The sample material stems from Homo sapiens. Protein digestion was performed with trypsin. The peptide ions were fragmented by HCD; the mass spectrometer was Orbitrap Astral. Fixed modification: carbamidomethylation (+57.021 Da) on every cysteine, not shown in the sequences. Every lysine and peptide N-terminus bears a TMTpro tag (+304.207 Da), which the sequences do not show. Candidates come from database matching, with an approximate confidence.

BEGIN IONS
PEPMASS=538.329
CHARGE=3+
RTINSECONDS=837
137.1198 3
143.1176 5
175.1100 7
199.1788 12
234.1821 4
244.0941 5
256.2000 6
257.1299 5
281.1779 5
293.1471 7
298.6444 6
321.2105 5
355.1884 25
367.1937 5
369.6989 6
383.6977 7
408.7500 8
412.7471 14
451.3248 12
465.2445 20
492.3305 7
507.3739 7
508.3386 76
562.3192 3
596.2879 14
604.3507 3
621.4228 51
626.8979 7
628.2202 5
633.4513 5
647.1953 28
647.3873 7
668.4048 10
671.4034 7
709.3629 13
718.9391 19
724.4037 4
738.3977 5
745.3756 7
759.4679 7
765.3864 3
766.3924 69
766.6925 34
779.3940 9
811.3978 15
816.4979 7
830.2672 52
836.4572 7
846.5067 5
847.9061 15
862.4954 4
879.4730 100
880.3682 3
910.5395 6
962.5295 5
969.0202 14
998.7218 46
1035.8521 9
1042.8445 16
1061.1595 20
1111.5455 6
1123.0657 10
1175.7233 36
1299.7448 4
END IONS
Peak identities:
451.3248 → y1
508.3386 → y2
621.4228 → y3
465.2445 → b1
596.2879 → b2
709.3629 → b3
766.3924 → b4
879.4730 → b5
738.3977 → a4
Putative peptide: CMLGLLLGK - 0.99
Chemical formula: C60[13C]14H131N13[15N]4O17S2
Theoretical neutral mass: 1611.9701 Da
Intensity explained: 38%
Backbone bonds with an ion: 8 of 8
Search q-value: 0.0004
Protein match: DCN1-like protein 4 (DCUN1D4, Q92564)
Observed mass: 1611.965 Da
Order not fixed by the main ion series: none